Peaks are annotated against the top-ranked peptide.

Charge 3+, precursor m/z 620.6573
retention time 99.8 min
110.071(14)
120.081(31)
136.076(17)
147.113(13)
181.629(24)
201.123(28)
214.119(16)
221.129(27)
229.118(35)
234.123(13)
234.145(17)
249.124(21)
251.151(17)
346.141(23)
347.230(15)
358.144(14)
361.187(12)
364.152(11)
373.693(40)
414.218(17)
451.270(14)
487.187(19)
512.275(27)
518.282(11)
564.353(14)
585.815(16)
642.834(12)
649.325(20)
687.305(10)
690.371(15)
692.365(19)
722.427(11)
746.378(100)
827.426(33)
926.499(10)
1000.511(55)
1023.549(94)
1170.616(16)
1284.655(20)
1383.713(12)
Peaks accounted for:
y1	147.113
y2	234.145
y3	347.230
y6	690.371
y7	827.426
y7^2	414.218
y8	926.499
y9	1023.549
y9^2	512.275
y10^2	585.815
y11	1284.655
y11^2	642.834
y12	1383.713
y12^2	692.365
b2	229.118
b10	1170.616
a2	201.123
internal VN	214.119
internal TF-CO	221.129
internal TF	249.124
internal DTF-H2O	346.141
internal FVN	361.187
internal DTF	364.152
immonium H	110.071
immonium F	120.081
Match: IDTFVNFPVHDLDLSK
Probability: 0.99
Also possible: nothing close
Modified residues: none
Error: +1.9 ppm
Explained intensity: 59%
Neutral mass: 1858.950 Da
Residues the ladder does not order: I1-D2, T3-F4, D11-D13

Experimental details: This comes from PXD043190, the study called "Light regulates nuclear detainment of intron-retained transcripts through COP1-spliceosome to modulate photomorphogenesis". Sample source (organism): Arabidopsis thaliana. The sample: genotype: DCS3 overexpression (HA tag); treatment: immunoprecipitation bait DCS3 (HA tag). The protein sample was treated with trypsin for digestion. Which instrument and fragmentation? Orbitrap Fusion and HCD.